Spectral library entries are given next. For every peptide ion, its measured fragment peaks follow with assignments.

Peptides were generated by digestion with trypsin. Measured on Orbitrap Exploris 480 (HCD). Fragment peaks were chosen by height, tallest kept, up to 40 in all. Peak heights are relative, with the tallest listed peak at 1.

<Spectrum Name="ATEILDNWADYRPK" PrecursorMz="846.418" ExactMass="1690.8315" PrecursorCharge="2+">
<productMz>102.055 145.097 155.081 173.092 198.088 215.140 244.165 284.124 287.135 302.134 340.161 358.172 387.224 400.268 403.181 415.218 439.231 457.244 528.299 563.329 643.324 678.357 696.363 749.395 837.915 935.474 1049.515 1062.496 1063.500 1147.513 1163.543 1164.542 1234.578 1235.581 1260.600 1277.627 1334.645 1390.707 1405.699 1448.678</productMz>
<height>0.122 0.094 0.263 0.239 0.094 0.092 0.218 0.655 0.147 0.705 0.166 0.157 0.174 0.158 0.128 0.450 0.197 0.092 0.102 0.545 0.091 0.239 0.082 0.372 0.155 0.320 0.371 0.333 0.568 0.127 0.109 1.000 0.158 0.515 0.098 0.706 0.160 0.113 0.104 0.117</height>
<annotation>"imm(E)" "a2" "b2-H2O" "b2" "" "" "y2" "b3-H2O" "" "b3" "" "" "a4" "y3" "" "b4" "" "" "b5" "y4" "b6" "y5" "" "y6" "precursor-NH3(2+)" "y7" "y8" "" "" "y9-NH3" "" "y9" "" "" "y10-NH3" "y10" "" "y11" "" "b12"</annotation>
</Spectrum>
Reliability: probable

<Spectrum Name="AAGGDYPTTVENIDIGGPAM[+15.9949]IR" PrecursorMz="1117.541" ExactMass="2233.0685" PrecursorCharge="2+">
<productMz>175.119 301.113 326.144 354.140 372.152 464.179 490.194 507.220 535.215 603.329 653.372 660.353 717.371 733.311 755.394 777.461 830.456 831.339 834.368 850.438 915.414 931.971 933.429 945.481 1041.485 1058.563 1099.550 1100.555 1172.607 1237.657 1301.649 1336.729 1400.715 1501.747 1502.779 1602.810 1635.888 1636.864 1699.873 1700.849</productMz>
<height>0.164 0.118 0.097 0.351 0.240 0.120 0.186 0.320 0.503 0.134 0.142 0.179 0.795 0.103 0.096 0.117 0.294 0.308 0.107 0.178 0.148 0.146 0.124 0.711 0.196 0.184 0.113 0.116 0.447 0.159 0.835 0.109 0.313 0.265 0.140 0.139 0.262 0.142 1.000 0.684</height>
<annotation>"y1" "internal-AGGD" "" "b5-H2O" "b5" "" "" "a6" "b6" "y5" "y7-CH4SO" "y6" "y7" "b8" "" "" "y8" "" "b9" "y16(2+)" "b10-H2O" "y17(2+)" "b10" "y9" "" "y10" "" "" "y11" "y12-CH4SO" "y12" "y13-CH4SO" "y13" "" "" "y15" "" "" "y16" ""</annotation>
</Spectrum>
Reliability: confident